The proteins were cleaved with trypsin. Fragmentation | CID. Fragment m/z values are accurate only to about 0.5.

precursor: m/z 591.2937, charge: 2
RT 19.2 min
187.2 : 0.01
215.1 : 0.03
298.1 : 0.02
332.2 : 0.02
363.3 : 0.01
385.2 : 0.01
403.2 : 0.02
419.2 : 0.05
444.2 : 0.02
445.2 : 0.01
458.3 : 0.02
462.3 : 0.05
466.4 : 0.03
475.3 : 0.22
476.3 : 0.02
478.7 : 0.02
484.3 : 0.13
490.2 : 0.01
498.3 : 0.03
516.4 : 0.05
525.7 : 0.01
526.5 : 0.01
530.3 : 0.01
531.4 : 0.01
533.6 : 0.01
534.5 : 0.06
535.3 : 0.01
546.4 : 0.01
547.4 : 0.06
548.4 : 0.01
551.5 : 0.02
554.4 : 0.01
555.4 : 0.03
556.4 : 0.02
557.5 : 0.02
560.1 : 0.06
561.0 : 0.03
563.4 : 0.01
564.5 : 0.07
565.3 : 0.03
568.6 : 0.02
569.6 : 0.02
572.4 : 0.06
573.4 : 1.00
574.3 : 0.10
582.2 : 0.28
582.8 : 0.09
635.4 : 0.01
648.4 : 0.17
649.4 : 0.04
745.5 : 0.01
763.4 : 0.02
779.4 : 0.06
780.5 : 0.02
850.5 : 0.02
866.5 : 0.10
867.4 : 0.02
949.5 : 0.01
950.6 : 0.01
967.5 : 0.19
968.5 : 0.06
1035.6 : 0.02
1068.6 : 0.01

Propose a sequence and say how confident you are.
LTTSMTQSGQK - very strong

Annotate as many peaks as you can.
582.2 = prec-H2O++, 475.3 = y9-H2O++, 967.5 = y9, 648.4 = y6, 484.3 = y9++, 866.5 = y8, 779.4 = y7, 547.4 = y5, 968.5 = y9 13C, 516.4 = b5-H2O, 419.2 = y4, 649.4 = y6 13C, 215.1 = b2, 867.4 = y8 13C, 298.1 = b3-H2O, 780.5 = y7 13C, 548.4 = y5 13C

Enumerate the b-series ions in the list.
b2.

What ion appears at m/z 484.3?
m/z: 484.3 | Ion: y9++ | Description: the last 9 residues (TSMTQSGQK), charge 2+